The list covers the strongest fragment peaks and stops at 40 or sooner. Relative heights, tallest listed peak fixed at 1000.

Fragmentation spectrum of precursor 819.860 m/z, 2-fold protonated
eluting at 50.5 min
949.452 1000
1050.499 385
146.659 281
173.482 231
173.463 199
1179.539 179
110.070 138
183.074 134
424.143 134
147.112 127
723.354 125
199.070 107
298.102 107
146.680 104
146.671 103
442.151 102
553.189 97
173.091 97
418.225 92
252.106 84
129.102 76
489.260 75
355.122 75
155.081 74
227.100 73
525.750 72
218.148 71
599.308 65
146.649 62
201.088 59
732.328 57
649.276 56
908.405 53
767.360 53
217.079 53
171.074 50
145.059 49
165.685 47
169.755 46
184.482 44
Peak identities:
- y1 +K, 147.112
- y2 +A, 218.148
- y4 +AE, 418.225
- y5 +A, 489.260
- y7 +SF, 723.354
- y9 +PE, 949.452
- y10 +T, 1050.499
- y10 2+, 525.750
- y11 +E, 1179.539
- b2 +EA, 201.088
- y1-H2O, 129.102
- b2-H2O, 183.074
- b3-H2O, 298.102
- b4-H2O, 355.122
- b5-H2O, 442.151
- a2, 173.091
- int GS, 145.059
- int SE-H2O, 199.070
- int SE, 217.079
- int PE, 227.100
Match: EADGSETPESFAAEAK - very high, 99%
Elemental formula: C68H103N17O30; Theoretical neutral mass: 1637.7057 Da; Matched intensity: 61%; Bonds covered: 9 of 15; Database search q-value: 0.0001; Measured neutral mass: 1637.705 Da

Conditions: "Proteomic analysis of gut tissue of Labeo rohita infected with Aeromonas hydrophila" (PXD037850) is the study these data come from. Taxonomy: Labeo rohita. Proteolytic enzyme: trypsin. Acquisition: HCD on Orbitrap Fusion.